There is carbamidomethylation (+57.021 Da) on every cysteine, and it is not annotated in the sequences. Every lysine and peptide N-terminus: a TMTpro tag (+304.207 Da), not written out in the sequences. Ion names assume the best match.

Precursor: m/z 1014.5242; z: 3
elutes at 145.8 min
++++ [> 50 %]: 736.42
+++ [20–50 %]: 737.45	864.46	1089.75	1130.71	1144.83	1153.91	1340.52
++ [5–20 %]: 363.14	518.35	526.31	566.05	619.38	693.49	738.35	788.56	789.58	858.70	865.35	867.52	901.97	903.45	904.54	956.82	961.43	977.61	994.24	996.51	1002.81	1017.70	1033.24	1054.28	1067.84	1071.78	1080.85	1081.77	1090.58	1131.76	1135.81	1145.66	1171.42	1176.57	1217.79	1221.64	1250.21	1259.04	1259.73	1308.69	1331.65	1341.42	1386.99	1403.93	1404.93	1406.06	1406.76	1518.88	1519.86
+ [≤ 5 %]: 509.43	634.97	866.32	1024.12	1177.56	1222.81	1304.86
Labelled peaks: 363.14 y3, 518.35 b2, 526.31 y4, 619.38 b3, 736.42 y6, 737.45 y6 isotope, 788.56 b13 2+, 789.58 b5, 858.70 b15-H2O 2+, 864.46 y7, 865.35 y7 isotope, 867.52 b15 2+, 901.97 b16-H2O 2+, 904.54 b6, 977.61 y8, 1017.70 b7, 1024.12 b18-H2O 2+, 1033.24 b18 2+, 1080.85 b19-H2O 2+, 1089.75 b19 2+, 1130.71 b8, 1131.76 b8 isotope, 1144.83 b20-H2O 2+, 1153.91 b20 2+, 1217.79 b9, 1221.64 y10, 1222.81 y10 isotope, 1259.04 b22 2+, 1304.86 b10, 1308.69 y11, 1340.52 b23 2+, 1403.93 b11, 1404.93 b11 isotope, 1406.06 b24 2+, 1518.88 b12, 1519.86 b12 isotope
Rank 1: NVTGLDLLSSVDGGTSDEIQPLYMGR - firm
Molecular formula: C124[13C]7H214N32[15N]2O46S
Precursor error: +5.3 ppm
Intensity explained: 76%
Cleavages seen: 19 of 25
Species: Homo sapiens
Neutral mass: 3040.551 Da
Order not fixed by the main ion series: N1-V2, G4-L5, G14-T15, D17-E18, P21-L22, G25-R26

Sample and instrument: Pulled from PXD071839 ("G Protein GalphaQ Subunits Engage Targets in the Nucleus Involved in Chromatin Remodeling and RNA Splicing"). Sample from Homo sapiens. Sample conditions: strain: HEK293A; material: cells; extract: streptavidin pulldown of biotinylated proteins; multiplexed conditions: Galphaq(Q209L)-TurboID, Galphaq(wild type)-TurboID, TurboID-CaaX control. Proteolysis was carried out with trypsin. How were the spectra acquired? On Orbitrap Fusion, using CID. Fragments were measured at unit resolution, so match them within 0.5 m/z.